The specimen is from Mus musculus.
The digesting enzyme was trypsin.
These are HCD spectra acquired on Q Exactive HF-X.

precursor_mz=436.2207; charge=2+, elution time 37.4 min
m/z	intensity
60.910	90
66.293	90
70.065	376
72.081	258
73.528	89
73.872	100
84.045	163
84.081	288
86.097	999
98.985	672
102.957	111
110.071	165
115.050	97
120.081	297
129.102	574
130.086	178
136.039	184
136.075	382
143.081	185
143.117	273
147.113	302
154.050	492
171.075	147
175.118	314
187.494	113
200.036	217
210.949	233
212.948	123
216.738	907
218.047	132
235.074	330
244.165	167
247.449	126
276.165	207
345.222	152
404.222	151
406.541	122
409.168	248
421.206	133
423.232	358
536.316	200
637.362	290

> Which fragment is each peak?
| m/z | ion |
|---|---|
| 86.10 | imm(L/I) |
| 120.08 | imm(F) |
| 171.08 | b2-CH4SO |
| 175.12 | y1 |
| 235.07 | b2 |
| 276.17 | y2 |
| 404.22 | precursor-CH4SO 2+ |
| 423.23 | y3 |
| 536.32 | y4 |
| 637.36 | y5 |

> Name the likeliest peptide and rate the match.
SM(+15.99)TLFTR
Certainty: 99%